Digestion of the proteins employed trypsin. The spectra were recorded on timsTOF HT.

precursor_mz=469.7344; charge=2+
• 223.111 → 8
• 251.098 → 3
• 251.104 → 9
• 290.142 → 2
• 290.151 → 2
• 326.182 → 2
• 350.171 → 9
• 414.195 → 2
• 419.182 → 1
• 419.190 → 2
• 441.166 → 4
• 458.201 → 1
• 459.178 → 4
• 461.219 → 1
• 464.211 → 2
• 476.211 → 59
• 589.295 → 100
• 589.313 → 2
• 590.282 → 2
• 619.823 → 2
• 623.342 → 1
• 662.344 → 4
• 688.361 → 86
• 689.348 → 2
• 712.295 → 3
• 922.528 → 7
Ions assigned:
589.295,y5
688.361,y6
476.211,y4
251.104,b2
350.171,b3
223.111,a2
459.178,y4-17
290.142,y2
419.190,y3
458.201,y4-18
461.219,prec-17^2
Potential peptides:
1) SYVIGEDR (0.99)
Chemical formula: C40H63N11O15 | Mass error: +4.0 ppm | Matched intensity: 88% | Bond coverage: 5 of 7 | Order not fixed by the main ion series: S1-Y2, D7-R8